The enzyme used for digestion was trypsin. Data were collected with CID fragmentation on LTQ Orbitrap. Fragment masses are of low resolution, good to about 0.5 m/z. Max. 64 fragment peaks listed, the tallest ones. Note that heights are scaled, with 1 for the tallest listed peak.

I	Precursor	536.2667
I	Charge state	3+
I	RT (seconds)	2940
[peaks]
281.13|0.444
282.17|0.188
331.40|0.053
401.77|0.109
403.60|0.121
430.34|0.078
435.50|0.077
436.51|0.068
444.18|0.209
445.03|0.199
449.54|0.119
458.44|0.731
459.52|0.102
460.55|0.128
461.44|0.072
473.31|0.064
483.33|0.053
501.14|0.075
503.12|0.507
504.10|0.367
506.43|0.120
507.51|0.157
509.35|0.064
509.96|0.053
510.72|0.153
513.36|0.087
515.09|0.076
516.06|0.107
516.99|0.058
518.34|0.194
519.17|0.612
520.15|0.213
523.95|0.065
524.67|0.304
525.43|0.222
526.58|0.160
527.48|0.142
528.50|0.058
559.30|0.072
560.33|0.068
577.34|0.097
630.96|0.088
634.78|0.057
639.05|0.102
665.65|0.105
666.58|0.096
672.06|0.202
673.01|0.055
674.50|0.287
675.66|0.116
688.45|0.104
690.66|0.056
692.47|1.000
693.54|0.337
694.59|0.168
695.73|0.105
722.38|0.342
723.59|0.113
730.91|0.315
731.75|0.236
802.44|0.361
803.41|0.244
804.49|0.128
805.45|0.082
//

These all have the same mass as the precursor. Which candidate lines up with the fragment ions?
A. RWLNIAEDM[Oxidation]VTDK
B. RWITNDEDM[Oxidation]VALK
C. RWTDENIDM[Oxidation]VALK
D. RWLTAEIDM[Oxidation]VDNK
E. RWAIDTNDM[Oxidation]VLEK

C, peptide RWTDENIDM[Oxidation]VALK.

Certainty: 99%
Fragment ions: 331.40 y3 | 401.77 b6(2+) | 403.60 y7(2+) | 430.34 y4 | 444.18 b3 | 458.44 b7(2+) | 460.55 y8(2+) | 516.06 b8(2+) or y9-H2O(2+) | 524.67 y9(2+) | 559.30 b4 | 577.34 y5 | 639.05 b10(2+) | 674.50 b11(2+) | 688.45 b5 | 692.47 y6 | 693.54 y6 iso1 | 730.91 b12(2+) | 802.44 b6